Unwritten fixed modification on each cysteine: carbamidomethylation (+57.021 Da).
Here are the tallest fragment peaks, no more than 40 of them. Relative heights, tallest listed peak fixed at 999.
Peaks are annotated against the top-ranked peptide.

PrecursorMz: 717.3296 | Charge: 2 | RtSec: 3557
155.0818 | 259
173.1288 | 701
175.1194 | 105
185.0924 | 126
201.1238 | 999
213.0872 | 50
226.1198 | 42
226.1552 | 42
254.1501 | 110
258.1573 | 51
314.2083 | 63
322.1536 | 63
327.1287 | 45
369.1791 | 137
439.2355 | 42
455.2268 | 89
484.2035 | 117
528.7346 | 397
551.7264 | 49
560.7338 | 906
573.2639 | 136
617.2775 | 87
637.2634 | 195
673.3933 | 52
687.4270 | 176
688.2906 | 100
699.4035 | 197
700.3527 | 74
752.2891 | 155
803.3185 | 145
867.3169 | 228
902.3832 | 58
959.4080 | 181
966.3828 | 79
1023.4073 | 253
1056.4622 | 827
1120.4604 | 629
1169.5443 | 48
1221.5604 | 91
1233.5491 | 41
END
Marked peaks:
175.1194 → y1+
322.1536 → y2+
637.2634 → y5+
752.2891 → y6+
867.3169 → y7+
966.3828 → y8+
1023.4073 → y9+
1120.4604 → y10+
560.7338 → y10++
1233.5491 → y11+
617.2775 → y11++
201.1238 → b2+
314.2083 → b3+
258.1573 → y2-CH4SO+
573.2639 → y5-CH4SO+
688.2906 → y6-CH4SO+
803.3185 → y7-CH4SO+
902.3832 → y8-CH4SO+
959.4080 → y9-CH4SO+
1056.4622 → y10-CH4SO+
528.7346 → y10-CH4SO++
551.7264 → y10-H2O++
1169.5443 → y11-CH4SO+
173.1288 → a2+
155.0818 → internal PG
254.1501 → internal PGV
369.1791 → internal PGVD
484.2035 → internal PGVDD
Candidate: TVIPGVDDGEEM(ox)R
Chance of being right: 0.90
Modifications: oxidation on M12; Precursor error: -4.0 ppm; Bonds covered: 9 of 12; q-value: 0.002; Precursor neutral mass: 1432.645 Da; Residues the ladder does not order: T1-V2, G9-E11

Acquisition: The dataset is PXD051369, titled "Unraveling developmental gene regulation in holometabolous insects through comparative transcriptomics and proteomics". Taxonomy: Bombyx mori. Sample conditions: material: whole animal; time: pupa, day 3 post-pupation; stage: pupa. The digesting enzyme was trypsin. Peptides were fragmented with HCD and the spectra were recorded on Orbitrap Exploris 480.